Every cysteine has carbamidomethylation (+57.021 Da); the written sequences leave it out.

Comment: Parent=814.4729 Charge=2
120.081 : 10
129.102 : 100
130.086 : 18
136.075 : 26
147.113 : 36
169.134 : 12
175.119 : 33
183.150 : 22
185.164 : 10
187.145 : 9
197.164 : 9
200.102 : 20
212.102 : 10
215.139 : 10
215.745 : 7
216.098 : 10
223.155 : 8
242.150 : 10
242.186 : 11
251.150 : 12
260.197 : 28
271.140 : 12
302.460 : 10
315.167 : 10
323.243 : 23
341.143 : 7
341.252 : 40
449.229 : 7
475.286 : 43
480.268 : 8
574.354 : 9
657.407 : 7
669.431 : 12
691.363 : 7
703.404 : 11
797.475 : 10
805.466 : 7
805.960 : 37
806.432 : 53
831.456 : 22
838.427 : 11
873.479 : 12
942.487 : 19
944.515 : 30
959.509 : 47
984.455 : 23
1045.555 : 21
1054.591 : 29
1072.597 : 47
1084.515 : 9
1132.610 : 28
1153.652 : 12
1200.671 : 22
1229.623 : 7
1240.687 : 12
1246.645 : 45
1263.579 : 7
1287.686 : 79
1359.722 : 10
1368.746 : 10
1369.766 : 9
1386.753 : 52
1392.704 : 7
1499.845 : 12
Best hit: KLVSQLQQEVSQLK
Est. probability: 0.99
Modifications: none | Elemental formula: C71H126N20O23 | Precursor mass error: +0.5 ppm | Cleavages seen: 13 of 13 | Neutral mass: 1626.931 Da
Fragment assignments:
129.10: y1-H2O
1287.69: y11
1386.75: y12
959.51: y8
1072.60: y9
475.29: y4
341.25: b3
805.96: precursor-NH3^2
147.11: y1
1054.59: b9
260.20: y2
323.24: b3-H2O
831.46: y7
1200.67: y10
942.49: y8-NH3
130.09: y1-NH3
1499.85: y13
1153.65: b10
1240.69: b11
669.43: b6
242.19: b2
703.40: y6
315.17: VSQ internal
216.10: SQ internal
242.15: QL internal
1368.75: b12
797.48: b7
574.35: y5
480.27: y8^2
805.47: precursor-H2O^2
Likely also present: QAALNSTASELQQLR [z=2] - y1 175.12, b2 200.10, b3 271.14, y5 657.41, y7 873.48, y8 944.52, y9 1045.56, y12 1359.72

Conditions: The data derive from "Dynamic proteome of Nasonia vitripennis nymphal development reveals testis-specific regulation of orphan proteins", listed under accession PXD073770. The sample material stems from Nasonia vitripennis. Peptides were produced with trypsin as the protease. MS used: Q Exactive HF.